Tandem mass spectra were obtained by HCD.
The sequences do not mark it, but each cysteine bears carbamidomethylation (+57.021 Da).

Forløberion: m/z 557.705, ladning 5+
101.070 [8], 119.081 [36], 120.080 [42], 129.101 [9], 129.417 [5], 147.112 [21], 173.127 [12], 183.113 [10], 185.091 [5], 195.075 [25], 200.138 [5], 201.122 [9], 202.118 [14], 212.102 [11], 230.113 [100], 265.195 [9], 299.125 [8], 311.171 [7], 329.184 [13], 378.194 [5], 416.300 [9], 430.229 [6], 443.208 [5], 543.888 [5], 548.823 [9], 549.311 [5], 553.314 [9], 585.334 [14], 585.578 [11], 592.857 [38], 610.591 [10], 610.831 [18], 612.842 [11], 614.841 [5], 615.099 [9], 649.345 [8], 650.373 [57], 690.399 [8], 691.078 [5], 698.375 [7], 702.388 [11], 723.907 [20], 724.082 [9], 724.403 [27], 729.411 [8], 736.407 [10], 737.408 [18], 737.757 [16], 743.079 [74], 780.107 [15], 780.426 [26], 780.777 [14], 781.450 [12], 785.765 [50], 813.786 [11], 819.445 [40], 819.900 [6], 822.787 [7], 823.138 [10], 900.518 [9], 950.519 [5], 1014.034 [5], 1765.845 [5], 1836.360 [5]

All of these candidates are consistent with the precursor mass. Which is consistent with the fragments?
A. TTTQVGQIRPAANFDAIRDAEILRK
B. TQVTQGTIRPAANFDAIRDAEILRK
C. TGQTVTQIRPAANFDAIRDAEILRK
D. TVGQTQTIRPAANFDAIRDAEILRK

Candidate B. Matched b and y ions per candidate: 8 for A, 15 for B, 8 for C and 10 for D.

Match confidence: firm
Peaks accounted for: 147.112: y1 | 416.300: y3 | 265.195: y4(2+) | 592.857: y10(2+) | 650.373: y11(2+) | 723.907: y12(2+) | 690.399: y18(3+) | 724.082: y19(3+) | 743.079: y20(3+) | 785.765: y21(3+) | 819.445: y22(3+) | 230.113: b2 | 329.184: b3 | 430.229: b4 | 612.842: b12(2+) | 129.101: y1-H2O | 200.138: y3-NH3(2+) | 548.823: y9-NH3(2+) | 212.102: b2-H2O | 311.171: b3-H2O | 202.118: a2 | 173.127: int. VT-CO | 183.113: int. VT-H2O | 201.122: int. VT | 101.070: imm Q | 120.080: imm F | 724.403: y12(2+) iso1